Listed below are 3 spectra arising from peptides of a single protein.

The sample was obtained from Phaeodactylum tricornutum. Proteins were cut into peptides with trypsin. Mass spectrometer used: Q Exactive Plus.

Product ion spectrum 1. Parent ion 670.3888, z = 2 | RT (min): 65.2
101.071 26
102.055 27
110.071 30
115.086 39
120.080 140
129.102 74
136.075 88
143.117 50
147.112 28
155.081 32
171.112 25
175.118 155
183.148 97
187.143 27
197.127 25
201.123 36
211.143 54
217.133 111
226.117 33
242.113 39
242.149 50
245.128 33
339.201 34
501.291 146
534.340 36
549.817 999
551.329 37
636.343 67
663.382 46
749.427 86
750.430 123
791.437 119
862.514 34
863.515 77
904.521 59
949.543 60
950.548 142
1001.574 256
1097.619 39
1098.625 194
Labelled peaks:
- y1, 175.12
- y4, 534.34
- y5, 663.38
- y6, 791.44
- y7, 904.52
- y8, 1001.57
- y8^2+, 501.29
- y9, 1098.63
- y9^2+, 549.82
- b3, 242.15
- b4, 339.20
- a2, 101.07
- internal GL-CO, 143.12
- internal GL, 171.11
- internal LP-CO, 183.15
- internal LP, 211.14
- imm(E), 102.06
- imm(F), 120.08
Leading candidate: AGLPPIQEFIVR, probability 99%
Further peaks fit a co-eluting peptide: SGPFSILYQAVR (2+, m/z 669.37): b3 242.11, y5 636.34, y6 749.43, y7 862.51, y8 949.54

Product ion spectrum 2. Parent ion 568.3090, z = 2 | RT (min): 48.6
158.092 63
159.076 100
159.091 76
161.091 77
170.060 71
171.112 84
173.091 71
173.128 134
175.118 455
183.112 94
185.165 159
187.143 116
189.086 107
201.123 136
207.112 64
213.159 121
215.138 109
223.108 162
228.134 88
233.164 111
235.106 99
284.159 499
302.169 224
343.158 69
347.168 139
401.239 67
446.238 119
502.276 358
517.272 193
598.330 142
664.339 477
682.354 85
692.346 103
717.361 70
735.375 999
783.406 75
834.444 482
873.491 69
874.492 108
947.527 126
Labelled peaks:
- y1, 175.12
- y3, 347.17
- y4, 446.24
- y5, 517.27
- y6, 664.34
- y7, 735.38
- y8, 834.44
- y9, 947.53
- b2, 189.09
- b3, 302.17
- b4, 401.24
- y1-NH3, 158.09
- y7-H2O, 717.36
- b3-H2O, 284.16
- a2, 161.09
- internal VA, 171.11
- internal LV-CO, 185.17
- internal TL-CO, 187.14
- internal LV, 213.16
- internal TL, 215.14
- internal AVG, 228.13
- internal AVGD, 343.16
Leading candidate: STLVAFAVGDR, probability 99%

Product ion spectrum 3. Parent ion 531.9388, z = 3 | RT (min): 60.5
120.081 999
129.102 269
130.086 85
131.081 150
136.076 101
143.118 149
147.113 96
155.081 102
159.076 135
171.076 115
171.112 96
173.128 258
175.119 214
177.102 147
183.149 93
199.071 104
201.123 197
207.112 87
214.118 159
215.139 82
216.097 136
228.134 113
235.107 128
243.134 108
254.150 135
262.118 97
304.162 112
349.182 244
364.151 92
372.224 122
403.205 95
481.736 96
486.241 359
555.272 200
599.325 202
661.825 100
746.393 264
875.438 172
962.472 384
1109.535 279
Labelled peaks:
- y1, 175.12
- y3, 349.18
- y4, 486.24
- y5, 599.33
- y6, 746.39
- y7, 875.44
- y8, 962.47
- y8^2+, 481.74
- y9, 1109.54
- y9^2+, 555.27
- y12^2+, 661.83
- b2, 159.08
- b3-H2O, 254.15
- a2, 131.08
- internal LG-CO, 143.12
- internal LG, 171.11
- internal SL-CO, 173.13
- internal SL, 201.12
- internal FS-CO, 207.11
- internal GGV, 214.12
- internal LGG, 228.13
- internal FS, 235.11
- internal GVF, 304.16
- internal FSE, 364.15
- imm(F), 120.08
Leading candidate: ASLGGVFSEFIHSSR, probability 99%

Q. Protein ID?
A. aspartyl aminopeptidase (PHATRDRAFT_20708, B7G0S9).

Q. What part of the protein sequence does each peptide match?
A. STLVAFAVGDR (103-113), ASLGGVFSEFIHSSR (280-294), AGLPPIQEFIVR (432-443).

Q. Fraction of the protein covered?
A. 38 of 475 residues covered (8%).